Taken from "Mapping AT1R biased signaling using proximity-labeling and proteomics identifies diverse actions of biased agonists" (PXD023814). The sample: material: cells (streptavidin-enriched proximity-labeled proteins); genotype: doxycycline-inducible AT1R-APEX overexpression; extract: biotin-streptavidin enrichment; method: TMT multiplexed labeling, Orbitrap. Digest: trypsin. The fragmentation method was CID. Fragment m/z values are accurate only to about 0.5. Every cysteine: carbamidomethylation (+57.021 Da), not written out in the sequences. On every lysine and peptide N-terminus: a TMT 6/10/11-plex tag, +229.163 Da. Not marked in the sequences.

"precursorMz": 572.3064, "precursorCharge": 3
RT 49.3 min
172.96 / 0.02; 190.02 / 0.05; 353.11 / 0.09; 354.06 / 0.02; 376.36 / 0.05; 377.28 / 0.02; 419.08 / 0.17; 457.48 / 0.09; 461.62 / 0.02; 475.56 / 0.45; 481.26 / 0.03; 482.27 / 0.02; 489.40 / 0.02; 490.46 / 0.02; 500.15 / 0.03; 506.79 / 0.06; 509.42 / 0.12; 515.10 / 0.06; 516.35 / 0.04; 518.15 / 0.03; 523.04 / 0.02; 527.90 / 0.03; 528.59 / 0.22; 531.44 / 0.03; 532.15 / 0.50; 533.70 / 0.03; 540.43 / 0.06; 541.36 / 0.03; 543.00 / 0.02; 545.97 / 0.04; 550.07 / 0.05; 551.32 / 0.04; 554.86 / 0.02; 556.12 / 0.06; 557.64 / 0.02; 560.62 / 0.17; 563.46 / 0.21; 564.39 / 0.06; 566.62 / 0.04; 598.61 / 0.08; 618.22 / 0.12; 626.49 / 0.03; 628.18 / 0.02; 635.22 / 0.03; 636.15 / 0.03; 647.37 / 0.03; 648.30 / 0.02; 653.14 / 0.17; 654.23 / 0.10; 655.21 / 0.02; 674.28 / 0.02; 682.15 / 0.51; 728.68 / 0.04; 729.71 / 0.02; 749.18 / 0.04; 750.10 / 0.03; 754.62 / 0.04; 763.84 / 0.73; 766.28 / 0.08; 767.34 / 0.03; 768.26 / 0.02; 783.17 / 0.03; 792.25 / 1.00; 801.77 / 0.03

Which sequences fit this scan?
HIEVQILGDQYGN
Estimated probability: 0.99
Lower-ranked matches: nothing close

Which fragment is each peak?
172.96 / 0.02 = n/a; 190.02 / 0.05 = y2; 353.11 / 0.09 = y3; 354.06 / 0.02 = y3 isotope; 376.36 / 0.05 = n/a; 377.28 / 0.02 = n/a; 419.08 / 0.17 = b5++; 457.48 / 0.09 = n/a; 461.62 / 0.02 = n/a; 475.56 / 0.45 = b6++; 481.26 / 0.03 = y4; 482.27 / 0.02 = n/a; 489.40 / 0.02 = n/a; 490.46 / 0.02 = n/a; 500.15 / 0.03 = n/a; 506.79 / 0.06 = n/a; 509.42 / 0.12 = n/a; 515.10 / 0.06 = n/a; 516.35 / 0.04 = n/a; 518.15 / 0.03 = n/a; 523.04 / 0.02 = n/a; 527.90 / 0.03 = n/a; 528.59 / 0.22 = n/a; 531.44 / 0.03 = n/a; 532.15 / 0.50 = b7++; 533.70 / 0.03 = n/a; 540.43 / 0.06 = n/a; 541.36 / 0.03 = n/a; 543.00 / 0.02 = n/a; 545.97 / 0.04 = n/a; 550.07 / 0.05 = n/a; 551.32 / 0.04 = n/a; 554.86 / 0.02 = n/a; 556.12 / 0.06 = n/a; 557.64 / 0.02 = n/a; 560.62 / 0.17 = b8++; 563.46 / 0.21 = n/a; 564.39 / 0.06 = n/a; 566.62 / 0.04 = n/a; 598.61 / 0.08 = n/a; 618.22 / 0.12 = b9++; 626.49 / 0.03 = n/a; 628.18 / 0.02 = n/a; 635.22 / 0.03 = n/a; 636.15 / 0.03 = n/a; 647.37 / 0.03 = n/a; 648.30 / 0.02 = n/a; 653.14 / 0.17 = y6; 654.23 / 0.10 = y6 isotope; 655.21 / 0.02 = n/a; 674.28 / 0.02 = n/a; 682.15 / 0.51 = b10++; 728.68 / 0.04 = n/a; 729.71 / 0.02 = n/a; 749.18 / 0.04 = n/a; 750.10 / 0.03 = n/a; 754.62 / 0.04 = n/a; 763.84 / 0.73 = b11++; 766.28 / 0.08 = y7; 767.34 / 0.03 = y7 isotope; 768.26 / 0.02 = n/a; 783.17 / 0.03 = n/a; 792.25 / 1.00 = b12++; 801.77 / 0.03 = n/a

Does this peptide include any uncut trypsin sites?
No missed sites.

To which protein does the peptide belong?
Pyruvate carboxylase, mitochondrial (PC, P11498), residues 244 to 256.